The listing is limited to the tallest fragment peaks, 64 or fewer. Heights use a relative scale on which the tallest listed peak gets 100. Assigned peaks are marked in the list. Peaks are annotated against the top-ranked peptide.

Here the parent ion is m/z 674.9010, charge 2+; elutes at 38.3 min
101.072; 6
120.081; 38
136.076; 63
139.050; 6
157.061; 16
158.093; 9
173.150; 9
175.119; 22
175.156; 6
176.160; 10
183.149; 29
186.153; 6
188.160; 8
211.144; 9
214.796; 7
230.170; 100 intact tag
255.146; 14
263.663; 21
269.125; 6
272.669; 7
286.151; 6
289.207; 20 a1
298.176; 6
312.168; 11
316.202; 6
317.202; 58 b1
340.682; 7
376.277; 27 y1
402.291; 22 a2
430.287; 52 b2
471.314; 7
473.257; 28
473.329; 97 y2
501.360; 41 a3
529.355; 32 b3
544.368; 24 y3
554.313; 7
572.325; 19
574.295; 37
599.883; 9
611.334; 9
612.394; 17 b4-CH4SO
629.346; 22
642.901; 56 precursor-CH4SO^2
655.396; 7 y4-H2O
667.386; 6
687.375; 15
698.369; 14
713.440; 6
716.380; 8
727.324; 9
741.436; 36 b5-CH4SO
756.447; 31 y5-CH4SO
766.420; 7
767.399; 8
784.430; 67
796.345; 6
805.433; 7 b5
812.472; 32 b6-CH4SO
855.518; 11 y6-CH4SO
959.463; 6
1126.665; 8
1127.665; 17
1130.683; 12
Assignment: [TMT6plex]-SLVM[Oxidation]EAPK[TMT6plex], firm
Chemical formula: C54[13C]8H107N11[15N]2O17S; Monoisotopic mass: 1347.7838 Da; Share of listed intensity explained: 51%; Cleavages seen: 6 of 7; Protein's organism: Mus musculus; Precursor neutral mass: 1347.787 Da; Residues whose order the peaks leave open: M4-E5

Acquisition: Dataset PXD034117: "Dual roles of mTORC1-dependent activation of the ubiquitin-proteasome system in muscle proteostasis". The biological material was derived from Mus musculus. Sample conditions: material: skeletal muscle. Proteolytic enzyme: trypsin. The instrument was Q Exactive HF.